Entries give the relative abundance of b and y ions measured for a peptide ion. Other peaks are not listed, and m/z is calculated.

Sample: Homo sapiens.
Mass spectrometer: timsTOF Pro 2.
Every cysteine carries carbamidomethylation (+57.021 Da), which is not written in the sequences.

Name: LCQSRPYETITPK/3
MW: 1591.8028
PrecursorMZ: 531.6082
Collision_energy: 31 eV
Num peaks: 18
244.166 98 y2
274.122 23 b2
345.213 38 y3
402.181 36 b3
458.297 37 y4
552.806 32 y9++
559.345 23 y5
568.264 60 b9++
596.322 53 y10++
645.314 25 b5
660.351 100 y11++
688.388 29 y6
740.367 35 y12++
851.451 37 y7
905.430 13 b7
948.504 37 y8
1135.520 4 b9
1191.637 28 y10

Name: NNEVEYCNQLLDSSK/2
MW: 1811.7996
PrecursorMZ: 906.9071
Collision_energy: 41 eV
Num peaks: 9
321.177 97 y3
436.204 70 y4
549.288 69 y5
586.247 100 b5
662.372 57 y6
749.310 59 b6
909.341 52 b7
1064.504 71 y9
1227.567 85 y10

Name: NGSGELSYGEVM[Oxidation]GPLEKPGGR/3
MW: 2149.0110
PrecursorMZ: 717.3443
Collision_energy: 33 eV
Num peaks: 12
386.215 64 y4
514.310 74 y5
529.277 91 y10++
671.843 88 y13++
753.375 100 y14++
796.891 92 y15++
853.433 78 y16++
853.489 59 y8
910.510 44 y9
917.954 100 y17++
946.465 76 y18++
1057.546 41 y10

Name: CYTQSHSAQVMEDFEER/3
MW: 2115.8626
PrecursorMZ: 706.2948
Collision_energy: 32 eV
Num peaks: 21
324.101 29 b2
425.149 26 b3
433.204 48 y3
527.729 39 y8++
532.217 100 b9++
553.208 31 b4
580.273 28 y4
581.751 57 b10++
591.758 42 y9++
647.271 48 b11++
695.299 37 y5
711.792 61 b12++
739.322 46 y12++
777.298 31 b6
782.838 39 y13++
824.342 91 y6
897.392 24 y15++
935.368 48 b8
955.383 43 y7
978.923 36 y16++
1063.426 40 b9

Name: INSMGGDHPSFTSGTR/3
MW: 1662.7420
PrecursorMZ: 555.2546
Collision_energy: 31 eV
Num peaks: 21
228.134 5 b2
315.166 36 b3
333.188 28 y3
420.220 15 y4
426.714 9 y8++
495.244 43 y9++
498.714 1 b10++
521.268 30 y5
552.757 17 y10++
560.250 12 b6
581.268 24 y11++
609.779 77 y12++
668.336 19 y6
675.299 21 y13++
718.815 60 y14++
755.368 18 y7
775.836 23 y15++
812.336 21 b8
852.421 100 y8
989.480 12 y9
1218.550 6 y12

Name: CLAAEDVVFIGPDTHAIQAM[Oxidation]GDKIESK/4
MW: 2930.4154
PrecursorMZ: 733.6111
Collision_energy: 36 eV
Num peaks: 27
274.122 23 b2
345.159 70 b3
363.187 50 y3
416.196 19 b4
476.271 11 y4
545.239 22 b5
604.366 28 y5
653.837 29 y12++
660.266 53 b6
722.367 27 y13++
759.334 60 b7
776.415 26 y7
813.385 12 b15++
830.404 39 y15++
858.403 35 b8
878.930 43 y16++
907.441 100 y17++
923.450 15 y8
963.983 18 y18++
994.487 15 y9
1005.471 21 b9
1037.517 40 y19++
1078.511 22 b20++
1087.052 15 y20++
1122.546 12 y10
1194.099 23 y22++
1443.726 13 y13

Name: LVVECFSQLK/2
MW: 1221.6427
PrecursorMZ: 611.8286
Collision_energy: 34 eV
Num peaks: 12
213.160 29 b2
260.197 32 y2
312.228 42 b3
441.271 28 b4
475.287 43 y4
601.301 24 b5
622.356 36 y5
782.387 55 y6
911.429 100 y7
963.460 30 b8
1010.498 41 y8
1109.566 24 y9

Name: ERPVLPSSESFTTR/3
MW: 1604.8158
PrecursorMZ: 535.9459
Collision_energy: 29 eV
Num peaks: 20
262.645 40 y4++
276.167 33 y2
286.151 44 b2
346.708 40 b6++
377.214 35 y3
482.272 49 b4
506.241 80 y9++
524.283 52 y4
595.356 100 b5
611.315 49 y5
612.317 52 y11++
660.843 35 y12++
665.836 3 b12++
740.357 32 y6
779.441 23 b7
827.389 23 y7
866.473 17 b8
914.421 33 y8
995.516 30 b9
1011.474 20 y9

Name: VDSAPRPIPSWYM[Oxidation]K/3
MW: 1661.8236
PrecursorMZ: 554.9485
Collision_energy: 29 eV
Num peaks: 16
294.148 38 y2
302.135 47 b3
414.191 35 y6++
418.735 36 b8++
457.212 45 y3
626.326 28 b6
643.291 29 y4
645.837 75 y10++
681.355 43 y11++
724.871 100 y12++
730.323 38 y5
782.385 41 y13++
827.376 40 y6
836.462 25 b8
1020.547 32 b10
1206.627 20 b11

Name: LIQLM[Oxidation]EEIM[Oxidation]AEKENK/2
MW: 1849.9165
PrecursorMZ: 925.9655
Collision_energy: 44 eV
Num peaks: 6
355.234 100 b3
468.318 53 b4
518.293 82 y4
615.353 59 b5
647.336 52 y5
718.373 66 y6

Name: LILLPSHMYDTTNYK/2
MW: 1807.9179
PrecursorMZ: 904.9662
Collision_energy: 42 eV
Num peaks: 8
310.176 51 y2
340.259 100 b3
424.219 62 y3
453.344 47 b4
525.267 29 y4
774.487 50 b7
904.405 40 y7
1356.589 46 y11

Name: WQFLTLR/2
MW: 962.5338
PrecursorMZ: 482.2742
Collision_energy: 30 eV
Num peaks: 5
315.145 26 b2
389.251 40 y3
502.335 18 y4
649.403 87 y5
777.462 100 y6

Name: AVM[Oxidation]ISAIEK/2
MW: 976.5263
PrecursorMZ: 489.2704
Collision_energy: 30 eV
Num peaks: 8
276.155 37 y2
318.148 71 b3
389.239 54 y3
431.232 15 b4
460.277 31 y4
547.309 76 y5
660.393 100 y6
807.428 73 y7